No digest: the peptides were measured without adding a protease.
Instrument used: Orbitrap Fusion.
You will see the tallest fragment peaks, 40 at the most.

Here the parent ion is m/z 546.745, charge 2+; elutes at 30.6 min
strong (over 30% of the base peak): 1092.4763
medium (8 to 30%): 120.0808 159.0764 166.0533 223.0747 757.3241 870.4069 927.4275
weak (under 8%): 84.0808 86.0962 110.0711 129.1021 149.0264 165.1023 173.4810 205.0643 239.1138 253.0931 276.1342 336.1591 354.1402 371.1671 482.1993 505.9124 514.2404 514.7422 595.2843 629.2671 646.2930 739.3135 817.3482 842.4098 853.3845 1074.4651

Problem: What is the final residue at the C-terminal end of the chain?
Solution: Methionine, written M.

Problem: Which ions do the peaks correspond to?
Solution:
ion	m/z
y1 +M[Oxidation]	166.05
y2 +G	223.07
y3 +I	336.16
y7	817.35
b2 +FQ	276.13
b4 +TH	514.24
b5 +D	629.27
b6 +Q	757.32
b7 +I	870.41
b8 +G	927.43
y2-CH4SO	159.08
y2-H2O	205.06
b6-H2O	739.31
b7-NH3	853.38
a7	842.41
precursor-CH4SO++	514.74
precursor	1092.48
int(THD)	354.14
int(QTHD)	482.20
imm. L/I	86.10
imm. H	110.07
imm. F	120.08

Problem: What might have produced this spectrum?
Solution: FQTHDQIGM[Oxidation] - 0.99